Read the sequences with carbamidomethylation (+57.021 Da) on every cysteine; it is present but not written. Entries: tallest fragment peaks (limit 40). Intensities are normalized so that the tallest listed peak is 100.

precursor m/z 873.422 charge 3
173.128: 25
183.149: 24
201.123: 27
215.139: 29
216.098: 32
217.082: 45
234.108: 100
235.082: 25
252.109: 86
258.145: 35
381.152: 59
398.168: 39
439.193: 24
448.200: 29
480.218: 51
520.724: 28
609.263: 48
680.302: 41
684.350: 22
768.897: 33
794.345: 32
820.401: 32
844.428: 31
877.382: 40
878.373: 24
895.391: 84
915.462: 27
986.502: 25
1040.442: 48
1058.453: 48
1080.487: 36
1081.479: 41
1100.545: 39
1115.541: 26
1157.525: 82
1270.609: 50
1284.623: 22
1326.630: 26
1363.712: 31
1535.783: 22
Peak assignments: 234.11 = y2 +TN, 252.11 = b2 +NH, 381.15 = b3 +E, 480.22 = b4 +V, 609.26 = b5 +E, 680.30 = b6 +A, 794.35 = b7 +N, 895.39 = b8 +T, 448.20 = b8++, 1058.45 = b9 +Y, 1157.53 = b10 +V, 1270.61 = b11 +L, 216.10 = y2-H2O, 217.08 = y2-NH3, 235.08 = b2-NH3, 877.38 = b8-H2O, 878.37 = b8-NH3, 439.19 = b8-H2O++, 1040.44 = b9-H2O, 520.72 = b9-H2O++, 215.14 = internal IT, 398.17 = internal PGDQ
Peptide: NHEVEANTYVLKPGDQFGGSQITN - 0.90
Elemental formula: C113H172N32O40
Monoisotopic mass: 2617.2409 Da
Share of listed intensity explained: 67%
Residues the ladder does not order: N1-H2, K12-I22, T23-N24

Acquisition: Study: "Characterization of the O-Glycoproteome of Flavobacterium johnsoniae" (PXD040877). Taxonomy: Flavobacterium johnsoniae UW101. Experimental condition: strain: UW101; extract: SDS-PAGE gel bands, trypsin digest. The peptides result from digestion with trypsin. Instrument of acquisition: Orbitrap Fusion Lumos.